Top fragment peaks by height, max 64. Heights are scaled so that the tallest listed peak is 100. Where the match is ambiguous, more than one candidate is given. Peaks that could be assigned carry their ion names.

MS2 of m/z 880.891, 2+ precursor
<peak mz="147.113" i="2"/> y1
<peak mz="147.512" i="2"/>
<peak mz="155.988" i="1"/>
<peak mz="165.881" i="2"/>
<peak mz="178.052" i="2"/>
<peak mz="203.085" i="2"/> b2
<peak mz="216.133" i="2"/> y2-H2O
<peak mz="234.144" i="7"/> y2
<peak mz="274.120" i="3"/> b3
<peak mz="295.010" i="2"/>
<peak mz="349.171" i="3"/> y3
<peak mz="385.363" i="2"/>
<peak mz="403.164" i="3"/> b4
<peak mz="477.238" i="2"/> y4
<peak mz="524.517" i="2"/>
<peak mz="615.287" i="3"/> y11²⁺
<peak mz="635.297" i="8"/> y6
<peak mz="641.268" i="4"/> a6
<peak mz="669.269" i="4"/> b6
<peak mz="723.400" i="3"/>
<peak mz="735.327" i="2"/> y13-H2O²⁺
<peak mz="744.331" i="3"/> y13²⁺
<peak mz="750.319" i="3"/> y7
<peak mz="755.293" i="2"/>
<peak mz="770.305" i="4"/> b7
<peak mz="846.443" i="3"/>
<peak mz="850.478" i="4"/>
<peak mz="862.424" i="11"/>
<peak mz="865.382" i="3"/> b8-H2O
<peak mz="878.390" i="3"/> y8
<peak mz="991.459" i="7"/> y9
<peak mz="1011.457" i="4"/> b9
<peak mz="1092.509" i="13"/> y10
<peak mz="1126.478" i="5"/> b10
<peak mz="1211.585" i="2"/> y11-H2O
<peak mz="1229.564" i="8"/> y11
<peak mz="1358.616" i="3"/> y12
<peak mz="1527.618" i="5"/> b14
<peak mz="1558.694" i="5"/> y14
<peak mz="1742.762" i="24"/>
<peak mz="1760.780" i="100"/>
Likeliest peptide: MAAEEHTLQDTGQDSK
Confidence in the match: 0.99
Modifications: none; Formula: C70H113N21O30S; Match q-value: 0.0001; Protein's organism: Mus musculus; Neutral mass: 1759.767 Da; Order not shown by the fragments: M1-A2, T11-G12

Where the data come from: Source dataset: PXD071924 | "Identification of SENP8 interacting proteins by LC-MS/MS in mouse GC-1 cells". The sample was taken from Mus musculus. Experimental condition: strain: GC-1 spermatogonial cell line; material: cell lysate; genotype: Flag-SENP8 overexpression; extract: anti-Flag immunoprecipitation, in-gel digest. The proteins underwent trypsin digestion. The measurements were made on Orbitrap Fusion Lumos. These are deconvoluted peaks, so an ion of higher charge, the precursor included, can appear at its 1+ m/z.